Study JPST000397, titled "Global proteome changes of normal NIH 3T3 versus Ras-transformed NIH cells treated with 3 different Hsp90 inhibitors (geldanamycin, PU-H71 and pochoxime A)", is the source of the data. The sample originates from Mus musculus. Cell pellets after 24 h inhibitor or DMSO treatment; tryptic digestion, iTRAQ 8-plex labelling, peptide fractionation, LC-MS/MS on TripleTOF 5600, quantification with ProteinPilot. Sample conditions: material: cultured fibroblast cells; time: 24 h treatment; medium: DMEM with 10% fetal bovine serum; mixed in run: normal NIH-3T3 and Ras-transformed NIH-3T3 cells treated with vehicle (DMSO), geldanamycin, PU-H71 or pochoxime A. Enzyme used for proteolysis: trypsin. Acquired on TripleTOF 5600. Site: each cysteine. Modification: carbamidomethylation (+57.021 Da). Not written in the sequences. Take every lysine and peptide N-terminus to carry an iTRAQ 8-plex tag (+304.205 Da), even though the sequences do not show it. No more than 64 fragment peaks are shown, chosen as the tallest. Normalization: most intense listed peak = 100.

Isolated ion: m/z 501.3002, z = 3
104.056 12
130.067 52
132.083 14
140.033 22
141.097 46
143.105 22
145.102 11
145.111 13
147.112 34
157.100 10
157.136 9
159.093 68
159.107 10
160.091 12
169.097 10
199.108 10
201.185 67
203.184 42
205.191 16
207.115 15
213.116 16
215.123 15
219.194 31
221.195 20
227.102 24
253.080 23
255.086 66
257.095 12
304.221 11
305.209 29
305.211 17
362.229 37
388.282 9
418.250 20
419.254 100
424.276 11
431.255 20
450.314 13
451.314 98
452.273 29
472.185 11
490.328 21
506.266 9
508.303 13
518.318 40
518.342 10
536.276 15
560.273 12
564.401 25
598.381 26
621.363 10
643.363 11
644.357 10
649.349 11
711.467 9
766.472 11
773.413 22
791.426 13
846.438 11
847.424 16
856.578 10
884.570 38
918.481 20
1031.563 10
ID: NVWSFLK - 0.98
Modifications: only the fixed ones
Elemental formula: C58[13C]14H112N16[15N]2O16
Calculated mass: 1500.8914 Da
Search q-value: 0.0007
Order taken from the database: W3-S4
Annotation:
* 451.314 = y1
* 564.401 = y2
* 711.467 = y3
* 419.254 = b1
* 518.318 = b2
* 791.426 = b4
* 773.413 = b4-H2O
* 490.328 = a2
* 159.093 = immonium W
* 305.211 = cleaved tag